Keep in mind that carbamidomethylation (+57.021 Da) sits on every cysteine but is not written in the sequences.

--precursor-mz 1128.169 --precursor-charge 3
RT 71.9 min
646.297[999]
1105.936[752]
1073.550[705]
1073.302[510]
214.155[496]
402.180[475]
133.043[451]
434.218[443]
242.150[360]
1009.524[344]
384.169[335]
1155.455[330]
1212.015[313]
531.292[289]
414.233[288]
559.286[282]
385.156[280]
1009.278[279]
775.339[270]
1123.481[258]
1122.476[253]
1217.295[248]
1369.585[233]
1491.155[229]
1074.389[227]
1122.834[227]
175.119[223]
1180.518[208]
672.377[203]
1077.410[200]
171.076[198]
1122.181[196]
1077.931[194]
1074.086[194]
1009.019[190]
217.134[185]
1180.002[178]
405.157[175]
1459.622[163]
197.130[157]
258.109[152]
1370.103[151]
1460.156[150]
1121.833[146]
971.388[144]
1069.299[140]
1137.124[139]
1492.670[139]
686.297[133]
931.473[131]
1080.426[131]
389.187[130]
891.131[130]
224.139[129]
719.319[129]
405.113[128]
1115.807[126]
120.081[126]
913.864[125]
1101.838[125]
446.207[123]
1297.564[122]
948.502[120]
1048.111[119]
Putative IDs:
1. QICPFGSGIIVGPDDSAVDM[+15.9949]DECKEPDVCR (confidence 90%)
Mods: oxidation on M20 | Elemental formula: C139H220N38O52S4 | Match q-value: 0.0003 | Organism: Mus musculus
Assignments:
imm(F) 120.081
imm(C(cam)) 133.043
y1 175.119
a2 214.155
b2-18 224.139
b2 242.150
b3-18 384.169
b3-17 385.156
b3 402.180
internal CPF 405.157
y3 434.218
internal PFGSG 446.207
internal PFGSGI 559.286
b5 646.297
b6-17 686.297
y6 775.339
y15^2+ 913.864
y16^2+ 971.388
b10 1073.550
y18^2+ 1077.410
y19^2+ 1105.936
parent-17^3+ 1122.476
y20^2+ 1155.455
y21^2+ 1212.015
y27^2+ 1491.155

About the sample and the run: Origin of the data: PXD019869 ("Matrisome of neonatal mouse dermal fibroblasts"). In terms of species, the sample is from Mus musculus. The sample: material: extracellular matrix deposited by neonatal dermal fibroblasts; genotype: wild type; extract: decellularized matrix, urea solubilized, deglycosylated, Lys-C/trypsin digest. Proteins were cut into peptides with trypsin. The peptides were measured on LTQ Orbitrap Velos.